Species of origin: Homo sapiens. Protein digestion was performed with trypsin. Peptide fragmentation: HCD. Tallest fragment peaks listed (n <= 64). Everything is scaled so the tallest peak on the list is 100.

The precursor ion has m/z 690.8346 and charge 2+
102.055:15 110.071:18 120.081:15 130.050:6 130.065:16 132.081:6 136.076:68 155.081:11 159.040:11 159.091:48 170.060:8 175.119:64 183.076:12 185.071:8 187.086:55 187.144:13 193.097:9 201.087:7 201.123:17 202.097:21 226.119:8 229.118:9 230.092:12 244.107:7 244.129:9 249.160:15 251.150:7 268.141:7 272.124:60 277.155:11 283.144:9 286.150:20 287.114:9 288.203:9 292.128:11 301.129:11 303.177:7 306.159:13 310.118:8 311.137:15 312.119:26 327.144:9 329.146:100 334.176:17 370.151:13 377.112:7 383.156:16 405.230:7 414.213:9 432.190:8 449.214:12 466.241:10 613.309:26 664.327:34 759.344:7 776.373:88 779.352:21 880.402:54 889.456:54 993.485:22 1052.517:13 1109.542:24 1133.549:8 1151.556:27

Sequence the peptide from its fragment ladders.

Neutral mass 1379.655 Da (precursor m/z 690.8346, 2+).

With water plus a proton (19.018) as the starting point, the y ladder from the C-terminus reads:
y1 175.119: +156.101 = R
y2 303.177: +128.058 = Q
y3 466.241: +163.064 = Y
y4 613.309: +147.068 = F
y5 776.373: +163.064 = Y
y6 889.456: +113.083 = L/I
y7 1052.517: +163.061 = Y
y8 1109.542: +57.025 = G
Subtracting the last y ion from MH+: 271.12 = perhaps D + R (order unknown)

Series: b; read from: N-terminus; start: a proton (1.007):
b1 159.040: +158.033 = D with the terminal +43.01
b2 272.124: +113.084 = L/I
b3 329.146: +57.022 = G

The matched peptide reads (+43.01)-DLGYIYFYQR and has a calculated mass of 1379.651 Da. These steps cannot tell L from I.

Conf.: high, 99%
Fragment annotation: 120.081 (imm F), 136.076 (imm Y), 159.040 (b_1), 175.119 (y_1), 244.129 (a_2), 249.160 (internal-YI-CO), 272.124 (b_2), 277.155 (internal-YI), 286.150 (y_2-NH3), 292.128 (internal-YQ), 303.177 (y_2), 311.137 (b_3-H2O), 329.146 (b_3), 334.176 (internal-LGY), 449.214 (y_3-NH3), 466.241 (y_3), 613.309 (y_4), 759.344 (y_5-NH3), 776.373 (y_5), 889.456 (y_6), 1052.517 (y_7), 1109.542 (y_8)